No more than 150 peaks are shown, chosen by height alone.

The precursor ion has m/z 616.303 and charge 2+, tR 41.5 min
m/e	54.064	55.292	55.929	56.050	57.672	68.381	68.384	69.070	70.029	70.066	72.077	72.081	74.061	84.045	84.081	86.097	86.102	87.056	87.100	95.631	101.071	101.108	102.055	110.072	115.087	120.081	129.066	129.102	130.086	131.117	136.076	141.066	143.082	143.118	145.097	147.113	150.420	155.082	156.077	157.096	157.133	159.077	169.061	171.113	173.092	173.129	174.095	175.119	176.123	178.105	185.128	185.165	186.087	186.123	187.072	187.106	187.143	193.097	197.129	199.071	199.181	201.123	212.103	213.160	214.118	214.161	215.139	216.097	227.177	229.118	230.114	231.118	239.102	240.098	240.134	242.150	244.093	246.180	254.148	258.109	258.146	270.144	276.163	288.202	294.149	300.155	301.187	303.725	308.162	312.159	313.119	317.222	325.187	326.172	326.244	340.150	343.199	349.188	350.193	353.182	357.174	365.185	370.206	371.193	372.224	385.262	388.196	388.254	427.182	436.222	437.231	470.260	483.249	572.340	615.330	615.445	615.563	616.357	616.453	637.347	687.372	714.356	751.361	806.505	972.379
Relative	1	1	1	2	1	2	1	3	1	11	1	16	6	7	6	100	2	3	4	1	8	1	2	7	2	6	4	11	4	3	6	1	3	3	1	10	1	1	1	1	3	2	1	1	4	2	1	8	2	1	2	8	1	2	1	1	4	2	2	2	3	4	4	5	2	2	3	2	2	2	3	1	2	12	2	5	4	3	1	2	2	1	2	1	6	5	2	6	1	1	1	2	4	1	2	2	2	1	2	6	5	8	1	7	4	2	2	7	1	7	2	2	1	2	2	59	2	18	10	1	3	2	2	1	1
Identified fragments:
147.113 y1+ +K
294.149 y2+ +M(+15.99)
365.185 y3+ +A
436.222 y4+ +A
751.361 y7+ +DSL
240.098 b2+ +(-17.03)-QQ
353.182 b3+ +I
129.102 y1-H2O+
130.086 y1-NH3+
301.187 y3-CH4SO+
372.224 y4-CH4SO+
572.340 y6-CH4SO+
687.372 y7-CH4SO+
84.045 a1+
212.103 a2+
325.187 a3+
343.199 int(SLAA)
357.174 int(IQD)
370.206 int(QIQ)
84.081 immonium K-NH3
86.097 immonium L/I
101.071 immonium Q
101.108 immonium K
87.100 immonium L/I isotope
Peptide matches:
* (-17.03)-QQIQDSLAAM(+15.99)K - 99%
Modified residues: cyclisation to pyroglutamate on the N-terminus and oxidation on M10 | Monoisotopic mass: 1230.5914 Da | Explained intensity: 39% | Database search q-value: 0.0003 | Organism: Fructobacillus tropaeoli | Precursor neutral mass: 1230.591 Da

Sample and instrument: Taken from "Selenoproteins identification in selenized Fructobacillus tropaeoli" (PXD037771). Biological source: Fructobacillus tropaeoli. Conditions of this sample: strain: CRL 2034; material: cell-free extract; medium: MRSf; time: 24 h growth; extract: size-exclusion chromatography selenium peak fraction, trypsin digest. The peptides come from proteins digested with trypsin. Note that the data were acquired on Q Exactive HF with HCD fragmentation.